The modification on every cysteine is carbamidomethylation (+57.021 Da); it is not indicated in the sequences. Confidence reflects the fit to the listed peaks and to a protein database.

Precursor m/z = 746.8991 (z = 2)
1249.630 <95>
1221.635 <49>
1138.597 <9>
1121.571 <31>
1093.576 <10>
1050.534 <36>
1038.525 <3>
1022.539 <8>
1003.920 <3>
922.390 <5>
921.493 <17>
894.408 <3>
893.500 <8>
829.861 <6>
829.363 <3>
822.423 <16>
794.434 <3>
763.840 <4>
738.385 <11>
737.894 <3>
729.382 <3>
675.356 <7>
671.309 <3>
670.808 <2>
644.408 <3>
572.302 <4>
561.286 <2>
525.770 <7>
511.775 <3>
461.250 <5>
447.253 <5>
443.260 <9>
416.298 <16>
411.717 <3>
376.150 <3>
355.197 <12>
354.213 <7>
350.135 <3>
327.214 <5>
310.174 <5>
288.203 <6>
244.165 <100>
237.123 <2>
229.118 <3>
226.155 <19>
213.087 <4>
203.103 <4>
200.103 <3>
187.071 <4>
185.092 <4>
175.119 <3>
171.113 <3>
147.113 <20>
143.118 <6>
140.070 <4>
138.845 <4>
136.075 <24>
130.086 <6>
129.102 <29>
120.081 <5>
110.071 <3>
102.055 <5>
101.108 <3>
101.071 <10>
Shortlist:
1) GLRQGYFVEAQPK | 0.99
PTMs: none
Mass error: +0.2 ppm
Backbone bonds with an ion: 10 of 12
Source protein: Serum amyloid P-component (APCS, P02743)
Residues: 137-149
Matched peaks: {"244.17": "y2", "1249.63": "b11", "1221.64": "a11", "1050.53": "b9", "1121.57": "b10", "129.10": "y1-18", "136.08": "Imm-Y", "147.11": "y1", "226.16": "y2-18", "921.49": "b8", "822.42": "b7", "355.20": "y3-17", "738.39": "parent-17^2", "1093.58": "a10", "101.07": "Imm-Q", "443.26": "y4", "1022.54": "a9", "893.50": "a8", "525.77": "b9^2", "354.21": "y3-18", "675.36": "b6", "130.09": "y1-17", "143.12": "a2", "327.21": "b3", "102.06": "Imm-E", "120.08": "Imm-F", "461.25": "b8^2", "572.30": "y5", "200.10": "internal AQ", "229.12": "internal VE", "171.11": "b2", "794.43": "a7", "411.72": "b7^2", "1038.53": "y9", "737.89": "parent-18^2", "101.11": "Imm-K", "561.29": "b10^2"}

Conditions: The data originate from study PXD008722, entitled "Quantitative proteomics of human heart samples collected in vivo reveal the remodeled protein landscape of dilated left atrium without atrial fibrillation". Sample origin: Homo sapiens. The sample: material: right atrium biopsy; clinical group: mitral valve regurgitation; fraction: 4. Peptides were produced with trypsin as the protease. Note that the data were acquired on Q Exactive with HCD fragmentation.